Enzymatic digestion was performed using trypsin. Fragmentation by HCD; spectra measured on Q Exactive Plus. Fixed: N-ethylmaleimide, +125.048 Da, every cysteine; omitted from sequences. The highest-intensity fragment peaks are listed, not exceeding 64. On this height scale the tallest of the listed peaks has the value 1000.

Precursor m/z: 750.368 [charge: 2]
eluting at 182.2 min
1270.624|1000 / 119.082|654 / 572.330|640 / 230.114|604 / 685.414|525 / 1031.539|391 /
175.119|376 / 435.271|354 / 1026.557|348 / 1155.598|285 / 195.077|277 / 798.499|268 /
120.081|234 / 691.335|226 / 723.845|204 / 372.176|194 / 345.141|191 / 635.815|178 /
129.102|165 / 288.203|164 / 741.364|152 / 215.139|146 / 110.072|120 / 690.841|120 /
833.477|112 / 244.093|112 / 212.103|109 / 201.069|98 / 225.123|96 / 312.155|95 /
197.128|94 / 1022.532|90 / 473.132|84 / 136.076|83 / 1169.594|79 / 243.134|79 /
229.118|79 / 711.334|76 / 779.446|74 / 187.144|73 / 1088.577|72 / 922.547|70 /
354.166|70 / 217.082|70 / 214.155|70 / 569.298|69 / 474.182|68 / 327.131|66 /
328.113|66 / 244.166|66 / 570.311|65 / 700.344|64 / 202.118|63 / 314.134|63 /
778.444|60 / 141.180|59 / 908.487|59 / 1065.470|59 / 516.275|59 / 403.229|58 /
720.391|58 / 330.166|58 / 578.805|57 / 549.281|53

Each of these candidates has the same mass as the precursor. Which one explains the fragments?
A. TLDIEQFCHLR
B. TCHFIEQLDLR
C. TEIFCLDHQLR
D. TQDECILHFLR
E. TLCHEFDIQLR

Answer: D

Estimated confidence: 99%
Peaks accounted for: 1270.624 y9; 572.330 y4; 230.114 b2; 685.414 y5; 175.119 y1; 435.271 y3; 1026.557 y7; 1155.598 y8; 798.499 y6; 120.081 immonium F; 691.335 y10-NH3^2; 345.141 b3; 635.815 y9^2; 288.203 y2; 741.364 p-H2O^2; 110.072 immonium H; 690.841 y10-H2O^2; 244.093 int. QD; 212.103 b2-H2O; 473.132 int. DEC; 569.298 y8-H2O^2; 474.182 b4; 327.131 b3-H2O; 328.113 b3-NH3; 202.118 a2; 1065.470 b8